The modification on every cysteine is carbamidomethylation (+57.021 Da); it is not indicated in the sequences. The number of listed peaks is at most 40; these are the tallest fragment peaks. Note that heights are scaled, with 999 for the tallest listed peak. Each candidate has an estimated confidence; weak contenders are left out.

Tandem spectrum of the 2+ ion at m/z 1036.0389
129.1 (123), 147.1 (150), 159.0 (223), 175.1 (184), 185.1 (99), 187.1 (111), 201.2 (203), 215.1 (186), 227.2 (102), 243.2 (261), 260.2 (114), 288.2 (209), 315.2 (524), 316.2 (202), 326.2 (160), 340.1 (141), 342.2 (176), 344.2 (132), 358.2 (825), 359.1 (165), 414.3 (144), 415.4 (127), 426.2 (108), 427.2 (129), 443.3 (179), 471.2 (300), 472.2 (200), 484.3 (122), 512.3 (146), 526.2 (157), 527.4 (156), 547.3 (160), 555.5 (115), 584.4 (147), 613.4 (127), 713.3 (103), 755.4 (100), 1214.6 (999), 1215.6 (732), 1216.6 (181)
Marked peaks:
| m/z | ion |
|---|---|
| 175.1 | y1 +R |
| 547.3 | y5 |
| 1214.6 | y11 |
| 243.2 | b2 +IE |
| 358.2 | b3 +D |
| 471.2 | b4 +L |
| 584.4 | b5 +I |
| 340.1 | b3-H2O |
| 215.1 | a2 |
| 443.3 | a4 |
| 159.0 | immonium W |
| 359.1 | b3 13C |
| 1215.6 | y11 13C |
Peptide candidates:
1. IEDLISSVPTGLWIGGEER	probable, 90%
PTMs: none | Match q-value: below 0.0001 | Organism: Mycolicibacterium smegmatis | Observed mass: 2070.063 Da | Order taken from the database: I1-E2, S6-V8, P9-I14, G15-E18

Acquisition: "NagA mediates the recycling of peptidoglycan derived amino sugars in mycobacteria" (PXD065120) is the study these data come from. Taxon: Mycolicibacterium smegmatis. Experimental condition: material: whole cells; medium: Middlebrook 7H9; time: mid-exponential phase (OD600 0.8); genotype: nagA deletion mutant. The protein sample was treated with trypsin for digestion. The experiment used Orbitrap Fusion as its mass spectrometer. The fragment scans are low resolution (about ±0.5 m/z).